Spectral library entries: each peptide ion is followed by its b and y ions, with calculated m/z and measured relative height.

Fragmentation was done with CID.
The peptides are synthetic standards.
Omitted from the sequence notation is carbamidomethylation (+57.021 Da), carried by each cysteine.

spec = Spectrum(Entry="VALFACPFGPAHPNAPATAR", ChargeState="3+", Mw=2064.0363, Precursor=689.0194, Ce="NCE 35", MZ=[209.624, 246.156, 258.150, 284.197, 293.669, 399.217, 418.241, 431.265, 467.746, 502.302, 503.265, 515.294, 551.791, 580.302, 634.816, 653.836, 662.333, 683.342, 700.374, 702.363, 740.364, 759.386, 782.378, 797.426, 817.896, 824.409, 891.431, 906.454, 934.485, 947.973, 963.476, 983.491, 1005.522, 1060.528, 1102.575, 1131.566, 1159.597, 1268.625, 1403.718], RelativeIntensity=[1, 1, 1, 5, 1, 2, 1, 4, 2, 9, 2, 4, 7, 11, 5, 5, 23, 1, 1, 100, 1, 1, 77, 5, 70, 1, 50, 2, 1, 12, 8, 2, 1, 1, 1, 1, 1, 1, 1], ion=["y4^2", "y2", "y5^2", "b3", "y6^2", "y8^2", "y4", "b4", "y9^2", "b5", "y10^2", "y5", "y11^2", "y12^2", "b12^2", "y13^2", "b6", "b13^2", "y7", "y14^2", "b14^2", "b7", "y15^2", "y8", "y16^2", "b16^2", "y17^2", "b8", "y9", "y18^2", "b9", "y19^2", "y10", "b10", "y11", "b11", "y12", "b12", "y14"])

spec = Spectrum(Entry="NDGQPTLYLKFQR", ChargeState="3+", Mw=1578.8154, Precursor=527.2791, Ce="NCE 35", MZ=[175.119, 225.627, 230.077, 287.099, 289.674, 303.178, 346.216, 415.157, 427.748, 450.246, 484.290, 512.210, 534.814, 578.341, 583.340, 613.258, 639.330, 647.369, 675.880, 691.425, 703.359, 726.342, 733.394, 854.488, 889.405, 967.572, 1002.489, 1068.620, 1165.673, 1277.652], RelativeIntensity=[1, 1, 12, 2, 1, 1, 1, 11, 2, 1, 1, 1, 1, 1, 100, 1, 2, 8, 73, 1, 1, 1, 9, 1, 1, 1, 1, 1, 1, 1], ion=["y1", "y3^2", "b2", "b3", "y4^2", "y2", "y5^2", "b4", "y6^2", "y3", "y7^2", "b5", "y8^2", "y4", "y9^2", "b6", "b11^2", "y10^2", "y11^2", "y5", "b12^2", "b7", "y12^2", "y6", "b8", "y7", "b9", "y8", "y9", "b11"])

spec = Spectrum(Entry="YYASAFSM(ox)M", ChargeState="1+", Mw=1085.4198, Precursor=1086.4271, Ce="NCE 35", MZ=[327.134, 384.126, 398.171, 485.203, 531.194, 556.240, 602.231, 689.263, 703.309, 760.300, 790.341, 923.364, 937.376], RelativeIntensity=[1, 33, 5, 10, 100, 24, 19, 40, 63, 54, 33, 8, 12], ion=["b2", "y3", "b3", "b4", "y4", "b5", "y5", "y6", "b6", "y7", "b7", "y8", "b8"])

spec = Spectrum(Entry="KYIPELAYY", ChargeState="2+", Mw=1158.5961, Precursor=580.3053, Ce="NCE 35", MZ=[182.081, 251.655, 292.166, 316.176, 345.145, 372.718, 405.250, 408.237, 416.182, 489.768, 502.302, 529.266, 631.345, 658.308, 744.429, 755.361, 815.466, 868.445, 978.529, 1031.508], RelativeIntensity=[13, 1, 2, 1, 41, 1, 77, 5, 7, 26, 1, 6, 7, 2, 17, 100, 62, 2, 57, 1], ion=["y1", "b4^2", "b2", "b5^2", "y2", "b6^2", "b3", "b7^2", "y3", "b8^2", "b4", "y4", "b5", "y5", "b6", "y6", "b7", "y7", "b8", "y8"])

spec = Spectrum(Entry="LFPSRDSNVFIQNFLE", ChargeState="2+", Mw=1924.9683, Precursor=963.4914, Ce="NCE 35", MZ=[358.213, 408.213, 445.245, 459.227, 508.762, 522.256, 582.296, 601.346, 650.314, 716.373, 741.373, 759.889, 763.398, 784.889, 803.405, 833.415, 833.423, 889.965, 906.949, 910.467, 917.448, 1009.535, 1016.516, 1123.578, 1163.584, 1210.610, 1276.668, 1325.637, 1404.727, 1481.738, 1518.770, 1568.770, 1665.823, 1665.838, 1778.922], RelativeIntensity=[1, 1, 1, 1, 1, 3, 1, 1, 14, 3, 1, 6, 10, 1, 3, 100, 100, 23, 1, 16, 6, 2, 34, 1, 14, 2, 26, 1, 9, 1, 3, 1, 3, 3, 1], ion=["b3", "y3", "b4", "b8^2", "b9^2", "y4", "b10^2", "b5", "y5", "b6", "y12^2", "b13^2", "y6", "y13^2", "b7", "y14^2", "b14^2", "b15^2", "y15^2", "y7", "b8", "y8", "b9", "y9", "b10", "y10", "b11", "y11", "b12", "y12", "b13", "y13", "y14", "b14", "b15"])

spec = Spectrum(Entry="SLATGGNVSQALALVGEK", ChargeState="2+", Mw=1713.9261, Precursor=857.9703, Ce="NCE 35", MZ=[272.160, 276.155, 333.177, 373.208, 430.230, 432.245, 464.777, 487.251, 545.329, 601.294, 614.848, 616.366, 643.359, 671.870, 700.362, 722.394, 729.451, 757.912, 787.394, 800.488, 814.454, 915.453, 928.546, 986.490, 1015.578, 1099.574, 1114.647, 1170.611, 1228.690, 1283.695, 1285.711, 1342.733, 1382.764, 1439.785, 1443.780, 1514.817, 1568.828], RelativeIntensity=[1, 1, 26, 3, 1, 17, 1, 1, 20, 2, 1, 28, 1, 2, 23, 31, 16, 31, 4, 21, 1, 5, 16, 6, 100, 13, 22, 11, 10, 11, 15, 27, 30, 2, 7, 2, 3], ion=["b3", "y2", "y3", "b4", "b5", "y4", "y9^2", "b6", "y5", "b7", "y12^2", "y6", "y13^2", "y14^2", "b8", "y15^2", "y7", "y16^2", "b9", "y8", "y17^2", "b10", "y9", "b11", "y10", "b12", "y11", "b13", "y12", "b14", "y13", "y14", "b15", "b16", "y15", "y16", "b17"])

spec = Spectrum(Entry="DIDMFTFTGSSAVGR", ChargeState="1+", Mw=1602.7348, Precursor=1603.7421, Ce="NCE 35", MZ=[489.278, 576.310, 622.254, 633.331, 734.379, 870.370, 881.448, 982.495, 1028.439, 1129.564, 1260.604, 1375.631, 1429.630, 1488.715], RelativeIntensity=[1, 3, 1, 4, 5, 2, 2, 1, 1, 2, 100, 3, 1, 19], ion=["y5", "y6", "b5", "y7", "y8", "b7", "y9", "y10", "b9", "y11", "y12", "y13", "b14", "y14"])

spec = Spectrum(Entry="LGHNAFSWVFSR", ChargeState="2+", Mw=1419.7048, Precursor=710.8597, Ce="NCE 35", MZ=[262.151, 308.172, 364.180, 391.203, 409.219, 422.215, 457.219, 493.252, 500.256, 508.288, 557.277, 580.288, 625.807, 640.320, 654.318, 694.367, 727.352, 781.399, 913.432, 928.468, 999.505, 1012.500, 1113.548, 1159.568, 1250.607], RelativeIntensity=[6, 10, 2, 3, 16, 10, 2, 24, 3, 13, 4, 13, 34, 24, 18, 100, 5, 22, 5, 31, 17, 8, 22, 3, 1], ion=["y2", "b3", "b7^2", "y6^2", "y3", "b4", "b8^2", "b5", "y8^2", "y4", "y9^2", "b10^2", "y10^2", "b6", "y11^2", "y5", "b7", "y6", "b8", "y7", "y8", "b9", "y9", "b10", "y10"])

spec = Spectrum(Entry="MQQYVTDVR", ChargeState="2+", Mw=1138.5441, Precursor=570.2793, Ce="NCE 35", MZ=[175.119, 260.106, 274.187, 295.169, 388.165, 389.214, 440.730, 490.262, 504.759, 551.228, 589.330, 650.297, 751.344, 752.394, 866.371, 880.452, 965.440, 1008.511], RelativeIntensity=[3, 32, 41, 1, 19, 13, 5, 36, 12, 20, 29, 18, 6, 51, 24, 100, 5, 4], ion=["y1", "b2", "y2", "y5^2", "b3", "y3", "y7^2", "y4", "y8^2", "b4", "y5", "b5", "b6", "y6", "b7", "y7", "b8", "y8"])

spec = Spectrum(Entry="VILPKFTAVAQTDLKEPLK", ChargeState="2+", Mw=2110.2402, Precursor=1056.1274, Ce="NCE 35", MZ=[326.244, 357.250, 423.297, 485.310, 486.292, 536.306, 551.392, 614.387, 635.382, 656.877, 692.895, 698.460, 707.401, 727.471, 749.437, 780.935, 799.508, 813.485, 842.498, 844.983, 870.545, 878.006, 893.509, 926.533, 943.546, 950.051, 969.613, 983.075, 1006.593, 1040.650, 1071.604, 1142.642, 1168.709, 1241.710, 1269.757, 1312.747, 1384.783, 1413.795, 1497.868, 1560.863, 1625.963, 1688.958, 1755.005, 1786.011, 1852.058, 1899.095], RelativeIntensity=[1, 5, 1, 1, 3, 1, 1, 2, 1, 1, 1, 5, 1, 9, 1, 3, 2, 1, 3, 3, 2, 5, 100, 1, 6, 27, 5, 6, 2, 2, 4, 21, 2, 11, 1, 8, 8, 15, 2, 10, 4, 2, 6, 8, 1, 1], ion=["b3", "y3", "b4", "b9^2", "y4", "y9^2", "b5", "y5", "b12^2", "y12^2", "b13^2", "b6", "y13^2", "y6", "b14^2", "y14^2", "b7", "b15^2", "y7", "y15^2", "b8", "b16^2", "y16^2", "b17^2", "y8", "y17^2", "b9", "b18^2", "y18^2", "b10", "y9", "y10", "b11", "y11", "b12", "y12", "b13", "y13", "b14", "y14", "b15", "y15", "b16", "y16", "b17", "y17"])

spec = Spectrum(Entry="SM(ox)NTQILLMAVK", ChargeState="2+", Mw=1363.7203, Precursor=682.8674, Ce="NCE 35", MZ=[235.075, 246.181, 317.218, 349.118, 394.259, 448.259, 450.165, 458.288, 561.343, 578.224, 639.351, 674.427, 691.308, 787.511, 804.392, 915.570, 917.476, 1016.617, 1048.517, 1119.554, 1130.660, 1218.622], RelativeIntensity=[3, 8, 8, 2, 3, 2, 4, 4, 10, 9, 28, 100, 91, 2, 15, 3, 2, 1, 7, 13, 3, 43], ion=["b2", "y2", "y3", "b3", "y7^2", "y4", "b4", "y8^2", "y5", "b5", "y11^2", "y6", "b6", "y7", "b7", "y8", "b8", "y9", "b9", "b10", "y10", "b11"])

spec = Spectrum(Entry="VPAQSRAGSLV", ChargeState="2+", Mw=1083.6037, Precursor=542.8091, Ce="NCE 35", MZ=[197.128, 231.170, 268.166, 318.202, 320.182, 345.201, 375.224, 384.212, 396.224, 409.230, 427.728, 446.261, 483.256, 484.270, 493.275, 602.362, 639.357, 689.394, 710.394, 767.416, 817.453, 854.448, 888.490, 967.532, 985.543], RelativeIntensity=[3, 2, 2, 1, 1, 1, 1, 1, 3, 1, 5, 2, 2, 18, 100, 2, 3, 10, 2, 2, 7, 4, 16, 2, 3], ion=["b2", "y2", "b3", "y3", "b6^2", "y7^2", "y4", "b8^2", "b4", "y8^2", "b9^2", "y5", "b5", "b10^2", "y10^2", "y6", "b6", "y7", "b7", "b8", "y8", "b9", "y9", "b10", "y10"])